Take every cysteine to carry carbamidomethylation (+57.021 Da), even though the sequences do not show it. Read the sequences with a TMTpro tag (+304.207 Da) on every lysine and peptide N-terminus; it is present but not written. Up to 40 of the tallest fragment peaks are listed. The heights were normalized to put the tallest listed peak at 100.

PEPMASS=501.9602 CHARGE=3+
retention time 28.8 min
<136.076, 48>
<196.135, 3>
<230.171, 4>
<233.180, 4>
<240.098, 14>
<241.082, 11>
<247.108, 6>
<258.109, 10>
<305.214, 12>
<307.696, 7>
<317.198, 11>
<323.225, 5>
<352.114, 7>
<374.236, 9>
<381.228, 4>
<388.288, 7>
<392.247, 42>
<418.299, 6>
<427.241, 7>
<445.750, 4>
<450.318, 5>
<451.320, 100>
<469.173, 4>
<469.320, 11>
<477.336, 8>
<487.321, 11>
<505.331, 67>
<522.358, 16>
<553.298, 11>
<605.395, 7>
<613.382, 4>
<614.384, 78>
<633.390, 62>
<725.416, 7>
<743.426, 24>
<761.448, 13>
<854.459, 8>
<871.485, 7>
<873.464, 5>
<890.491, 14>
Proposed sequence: SLQQEYK - 99%
Chemical formula: C55[13C]14H112N12[15N]4O20; Precursor error: -0.1 ppm; Explained intensity: 81%; From protein: Focal adhesion kinase 1 (Ptk2, P34152); Position in protein: 1011-1017; Precursor neutral mass: 1502.859 Da; Residues the ladder does not order: none
Assignments:
y1	451.320
y2	614.384
y2(2+)	307.696
y3	743.426
y4	871.485
b1	392.247
b2	505.331
b3	633.390
b4	761.448
b5	890.491
y3-H2O	725.416
y4-NH3	854.459
y4-H2O(2+)	427.241
b2-H2O	487.321
b5-NH3	873.464
a2	477.336
a3	605.395
int QE-H2O	240.098
int QE	258.109
immonium Y	136.076
cleaved tag	305.214

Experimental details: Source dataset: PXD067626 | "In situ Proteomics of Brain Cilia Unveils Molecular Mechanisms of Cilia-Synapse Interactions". The sample was obtained from Mus musculus. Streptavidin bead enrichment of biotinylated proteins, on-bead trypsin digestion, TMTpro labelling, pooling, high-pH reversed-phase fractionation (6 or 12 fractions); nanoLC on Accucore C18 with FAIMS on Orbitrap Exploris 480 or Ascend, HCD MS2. The proteins were cleaved with trypsin. Peptide fragmentation: HCD.